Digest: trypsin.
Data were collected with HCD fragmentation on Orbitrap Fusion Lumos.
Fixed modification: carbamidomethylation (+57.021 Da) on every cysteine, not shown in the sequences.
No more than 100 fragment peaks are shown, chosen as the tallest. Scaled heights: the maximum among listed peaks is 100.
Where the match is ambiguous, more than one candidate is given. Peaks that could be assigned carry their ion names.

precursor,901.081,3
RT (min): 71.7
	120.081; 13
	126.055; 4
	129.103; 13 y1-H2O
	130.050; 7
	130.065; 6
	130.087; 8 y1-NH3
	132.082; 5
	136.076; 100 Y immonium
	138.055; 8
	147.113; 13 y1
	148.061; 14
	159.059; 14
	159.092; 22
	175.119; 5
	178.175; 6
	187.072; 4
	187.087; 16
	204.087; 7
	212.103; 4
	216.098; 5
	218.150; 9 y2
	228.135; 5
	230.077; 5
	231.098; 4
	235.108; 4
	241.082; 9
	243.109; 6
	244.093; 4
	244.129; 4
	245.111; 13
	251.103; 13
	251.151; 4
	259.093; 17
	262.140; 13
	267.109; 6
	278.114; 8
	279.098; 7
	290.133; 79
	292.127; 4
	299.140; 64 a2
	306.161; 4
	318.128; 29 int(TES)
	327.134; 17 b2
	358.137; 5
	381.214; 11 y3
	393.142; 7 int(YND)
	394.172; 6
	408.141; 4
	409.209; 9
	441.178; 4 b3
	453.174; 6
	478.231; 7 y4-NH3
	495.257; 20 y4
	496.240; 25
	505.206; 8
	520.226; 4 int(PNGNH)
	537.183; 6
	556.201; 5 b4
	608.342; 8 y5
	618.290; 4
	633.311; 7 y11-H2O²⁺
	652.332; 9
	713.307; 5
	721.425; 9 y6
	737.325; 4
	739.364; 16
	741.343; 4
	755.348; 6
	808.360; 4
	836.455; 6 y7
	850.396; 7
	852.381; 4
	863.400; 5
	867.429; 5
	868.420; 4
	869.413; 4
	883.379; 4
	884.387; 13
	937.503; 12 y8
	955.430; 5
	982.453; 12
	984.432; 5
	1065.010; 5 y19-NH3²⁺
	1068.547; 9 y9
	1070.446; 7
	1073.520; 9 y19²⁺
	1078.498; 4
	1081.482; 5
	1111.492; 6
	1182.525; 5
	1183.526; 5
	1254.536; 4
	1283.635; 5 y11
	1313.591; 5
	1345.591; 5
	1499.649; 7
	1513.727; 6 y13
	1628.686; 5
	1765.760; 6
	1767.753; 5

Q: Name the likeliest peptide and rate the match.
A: YYNDPNGNHLTESQMTDLINYAK
Match confidence: near certain

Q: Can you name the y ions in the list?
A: y1, y2, y3, y4, y5, y6, y7, y8, y9, y11, y13 and y19.